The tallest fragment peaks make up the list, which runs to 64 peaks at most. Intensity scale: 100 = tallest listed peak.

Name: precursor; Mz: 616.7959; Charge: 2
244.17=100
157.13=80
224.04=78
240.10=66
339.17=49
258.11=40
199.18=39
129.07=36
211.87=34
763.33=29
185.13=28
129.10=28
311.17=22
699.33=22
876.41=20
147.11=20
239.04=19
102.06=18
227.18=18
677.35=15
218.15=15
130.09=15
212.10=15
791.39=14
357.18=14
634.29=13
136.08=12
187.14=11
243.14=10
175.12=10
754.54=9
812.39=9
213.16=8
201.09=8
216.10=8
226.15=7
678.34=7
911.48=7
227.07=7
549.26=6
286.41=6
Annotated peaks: [(244.17, "y2+"), (240.10, "b2-H2O+"), (339.17, "b3-H2O+"), (258.11, "b2+"), (763.33, "y7+"), (129.10, "y1-H2O+"), (699.33, "y7-CH4SO+"), (876.41, "y8+"), (147.11, "y1+"), (102.06, "a1+"), (130.09, "y1-NH3+"), (357.18, "b3+"), (634.29, "y6+"), (226.15, "y2-H2O+"), (911.48, "y9-CH4SO+")]
Rank 1: EQVIEAM(+15.99)GDPK 99%
PTMs: oxidation on M7
Monoisotopic mass: 1231.5755 Da
Explained intensity: 46%
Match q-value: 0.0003
From protein: Probable 6-phospho-beta-glucosidase (licH, P46320)
Taxon: Bacillus subtilis
Measured neutral mass: 1231.577 Da

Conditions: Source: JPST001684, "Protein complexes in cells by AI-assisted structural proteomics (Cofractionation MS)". The analysed material came from Bacillus subtilis subsp. subtilis str. 168. The protease used was trypsin. Analysis was carried out on Q Exactive.